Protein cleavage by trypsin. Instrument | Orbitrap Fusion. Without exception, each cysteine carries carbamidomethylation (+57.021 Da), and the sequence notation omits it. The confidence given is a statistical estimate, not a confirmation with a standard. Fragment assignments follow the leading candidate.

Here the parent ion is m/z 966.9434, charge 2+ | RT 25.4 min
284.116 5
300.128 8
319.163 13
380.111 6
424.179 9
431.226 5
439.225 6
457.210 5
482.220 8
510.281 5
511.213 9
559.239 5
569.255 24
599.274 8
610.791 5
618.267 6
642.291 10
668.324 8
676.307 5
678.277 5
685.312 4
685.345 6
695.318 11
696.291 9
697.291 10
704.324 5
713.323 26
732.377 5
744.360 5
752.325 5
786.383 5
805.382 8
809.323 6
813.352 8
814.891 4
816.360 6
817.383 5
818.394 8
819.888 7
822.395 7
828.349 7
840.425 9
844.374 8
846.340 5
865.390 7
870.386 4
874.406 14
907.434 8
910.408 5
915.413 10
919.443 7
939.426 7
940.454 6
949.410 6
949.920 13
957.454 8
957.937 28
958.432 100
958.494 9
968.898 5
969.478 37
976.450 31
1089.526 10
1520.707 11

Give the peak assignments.
319.163 is y3 +DGK | 482.220 is y4 +Y | 569.255 is y5 +S | 668.324 is y6 +V | 805.382 is y7 +H | 919.443 is y8 +N | 976.450 is y9 +G | 1089.526 is y10 +I | 610.791 is y11++ +M | 1520.707 is y14 +DNA | 817.383 is y15++ +L | 874.406 is y16++ +N | 300.128 is b3 +NAN | 642.291 is b6 +LDN | 713.323 is b7 +A | 844.374 is b8 +M | 957.454 is b9 +I | 865.390 is b16++ | 752.325 is y14-NH3++ | 511.213 is b5-NH3 | 695.318 is b7-H2O | 696.291 is b7-NH3 | 939.426 is b9-H2O | 957.937 is precursor-H2O++ | 958.432 is precursor-NH3++

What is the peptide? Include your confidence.
NANLDNAMIGNHVSYDGK
Reliability: 0.99
Lower-ranked matches: nothing close

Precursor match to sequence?
m/z calculated: 966.9471. Resulting error: -3.8 ppm.

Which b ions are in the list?
b3, b6, b7, b8, b9 and b16.

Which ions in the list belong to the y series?
y3, y4, y5, y6, y7, y8, y9, y10, y11, y14, y15 and y16.

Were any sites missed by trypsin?
No, none.